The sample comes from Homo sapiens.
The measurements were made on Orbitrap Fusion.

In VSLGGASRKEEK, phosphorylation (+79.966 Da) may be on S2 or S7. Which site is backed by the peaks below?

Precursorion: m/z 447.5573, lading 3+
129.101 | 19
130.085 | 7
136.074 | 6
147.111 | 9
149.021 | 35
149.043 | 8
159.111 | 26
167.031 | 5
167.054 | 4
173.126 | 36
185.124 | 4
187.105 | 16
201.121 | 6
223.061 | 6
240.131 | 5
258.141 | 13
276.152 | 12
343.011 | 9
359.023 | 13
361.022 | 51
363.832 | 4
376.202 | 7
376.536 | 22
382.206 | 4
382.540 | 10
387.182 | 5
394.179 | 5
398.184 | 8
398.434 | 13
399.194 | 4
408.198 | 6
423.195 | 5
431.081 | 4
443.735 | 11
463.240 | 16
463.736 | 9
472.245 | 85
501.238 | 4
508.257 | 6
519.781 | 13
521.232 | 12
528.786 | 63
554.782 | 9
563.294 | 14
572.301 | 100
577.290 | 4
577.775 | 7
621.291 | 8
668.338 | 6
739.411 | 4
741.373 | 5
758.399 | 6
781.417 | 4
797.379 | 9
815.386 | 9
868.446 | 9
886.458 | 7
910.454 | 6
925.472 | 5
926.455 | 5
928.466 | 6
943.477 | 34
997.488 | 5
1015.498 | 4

S7 fits b2 at 187.105, y9^2 at 521.232 and y10^2 at 577.775; the alternative, S2, fails to. The position is S7, as in VSLGGAS(ph)RKEEK.

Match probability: 99%
Annotated peaks:
572.301: y11-H3PO4^2
472.245: y9-H3PO4^2
528.786: y10-H3PO4^2
173.126: int SL-CO
943.477: y9-H3PO4
159.111: a2
129.101: y1-H2O
187.105: b2
258.141: y2-H2O
276.152: y2
521.232: y9^2
443.735: y8-H3PO4^2
147.111: y1
621.291: y11^2
886.458: y8-H3PO4
130.085: y1-NH3
577.775: y10^2
758.399: y6-H3PO4
201.121: int SL
387.182: y3-H2O